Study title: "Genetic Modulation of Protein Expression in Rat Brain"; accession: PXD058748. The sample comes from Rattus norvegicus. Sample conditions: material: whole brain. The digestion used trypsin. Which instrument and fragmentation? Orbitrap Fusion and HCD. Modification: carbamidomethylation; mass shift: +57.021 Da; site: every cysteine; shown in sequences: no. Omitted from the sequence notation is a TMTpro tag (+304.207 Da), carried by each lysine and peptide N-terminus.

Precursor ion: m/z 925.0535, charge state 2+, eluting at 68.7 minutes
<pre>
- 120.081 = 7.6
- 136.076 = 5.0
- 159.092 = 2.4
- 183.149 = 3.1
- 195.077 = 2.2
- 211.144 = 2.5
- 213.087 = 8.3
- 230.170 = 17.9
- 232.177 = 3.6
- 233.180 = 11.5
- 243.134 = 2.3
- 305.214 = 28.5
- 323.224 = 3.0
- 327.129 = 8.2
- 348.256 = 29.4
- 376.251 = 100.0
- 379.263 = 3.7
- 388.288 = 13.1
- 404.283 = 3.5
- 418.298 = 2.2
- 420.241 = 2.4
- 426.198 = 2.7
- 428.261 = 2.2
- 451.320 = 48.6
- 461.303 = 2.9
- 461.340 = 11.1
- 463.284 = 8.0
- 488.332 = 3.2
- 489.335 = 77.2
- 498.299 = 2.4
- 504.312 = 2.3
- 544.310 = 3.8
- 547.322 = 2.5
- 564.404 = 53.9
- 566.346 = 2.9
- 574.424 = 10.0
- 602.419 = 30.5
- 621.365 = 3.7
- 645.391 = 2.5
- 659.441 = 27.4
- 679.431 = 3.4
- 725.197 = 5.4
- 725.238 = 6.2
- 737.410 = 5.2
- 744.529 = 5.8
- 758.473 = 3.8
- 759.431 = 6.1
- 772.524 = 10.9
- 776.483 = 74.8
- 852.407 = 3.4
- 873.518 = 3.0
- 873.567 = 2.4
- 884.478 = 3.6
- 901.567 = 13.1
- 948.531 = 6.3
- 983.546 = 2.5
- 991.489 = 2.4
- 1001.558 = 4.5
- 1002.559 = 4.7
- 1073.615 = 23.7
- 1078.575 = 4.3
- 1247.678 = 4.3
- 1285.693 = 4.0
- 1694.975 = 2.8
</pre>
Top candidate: ALIGLEGDPDLK (99%)
Formula: C71[13C]14H143N15[15N]4O25
Calculated monoisotopic mass: 1848.0854 Da
Mass error: +3.8 ppm
Share of listed intensity explained: 76%
Backbone bonds with an ion: 10 of 11
Protein's organism: Rattus norvegicus
Observed mass: 1848.092 Da
Assignments:
- internal-DP, 213.087
- internal-LE, 243.134
- tag ion, 305.214
- a1, 348.256
- b1, 376.251
- y1, 451.320
- a2, 461.340
- b2, 489.335
- y2, 564.404
- a3, 574.424
- b3, 602.419
- b4, 659.441
- y3, 679.431
- a5, 744.529
- y4-H2O, 758.473
- b5, 772.524
- y4, 776.483
- a6, 873.567
- b6, 901.567
- y6, 948.531
- b8, 1073.615
- y9, 1247.678
- b10, 1285.693